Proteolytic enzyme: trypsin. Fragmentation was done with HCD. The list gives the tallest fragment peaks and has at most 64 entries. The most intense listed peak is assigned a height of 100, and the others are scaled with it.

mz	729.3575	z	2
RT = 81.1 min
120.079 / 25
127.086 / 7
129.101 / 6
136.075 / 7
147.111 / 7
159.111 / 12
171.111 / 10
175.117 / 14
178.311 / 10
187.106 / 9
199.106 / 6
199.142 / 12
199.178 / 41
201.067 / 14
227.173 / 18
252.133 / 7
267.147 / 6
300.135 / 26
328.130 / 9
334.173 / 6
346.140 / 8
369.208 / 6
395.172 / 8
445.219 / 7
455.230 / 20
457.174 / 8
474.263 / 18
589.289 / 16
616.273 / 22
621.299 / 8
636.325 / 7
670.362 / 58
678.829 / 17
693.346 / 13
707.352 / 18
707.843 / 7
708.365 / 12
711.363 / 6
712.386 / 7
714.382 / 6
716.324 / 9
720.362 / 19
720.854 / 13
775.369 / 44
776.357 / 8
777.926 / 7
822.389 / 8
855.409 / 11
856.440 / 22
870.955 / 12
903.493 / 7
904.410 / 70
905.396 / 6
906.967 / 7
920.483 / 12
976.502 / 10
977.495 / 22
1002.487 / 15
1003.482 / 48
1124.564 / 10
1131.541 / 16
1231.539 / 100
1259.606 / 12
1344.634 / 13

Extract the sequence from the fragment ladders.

Precursor: m/z 729.3575; charge: 2+; neutral mass: 1456.700 Da.

We read the y series from the C-terminus, starting from water plus a proton (19.018):
y1 175.117: +156.099 = R
y 474.263: +299.146 = a gap that fits L/I + W (order open)
y 589.289: +115.026 = D
y 775.369: +186.080 = W
y 904.410: +129.041 = E
y 1003.482: +99.072 = V
y 1231.539: +228.057 = C(+125.05)
y 1344.634: +113.095 = L/I
Mass difference, last y ion to MH+: 113.07 = L/I

b series, read from the N-terminus, starting from a proton (1.007):
b2 227.173: +226.166 = tentatively L/I + L/I
b3 455.230: +228.057 = C(+125.05)

Reading, N- to C-terminus: LLC[Nethylmaleimide]VEWD[299.146 Da]R (unresolved stretches are given as masses). L = Leu or Ile.

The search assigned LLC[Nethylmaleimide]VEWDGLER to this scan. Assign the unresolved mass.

299.146: GLE, 299.148 by calculation
Peptide mass: 1456.702 Da (calculated).

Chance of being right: 99%
Annotation:
171.111: int GL
175.117: y1
199.178: a2
227.173: b2
300.135: int C[Nethylmaleimide]V-CO
328.130: int C[Nethylmaleimide]V
455.230: b3
457.174: int C[Nethylmaleimide]VE
474.263: y4
589.289: y5
616.273: y9^2
720.362: precursor-H2O^2
720.854: precursor-NH3^2
775.369: y6
904.410: y7
1003.482: y8
1231.539: y9
1344.634: y10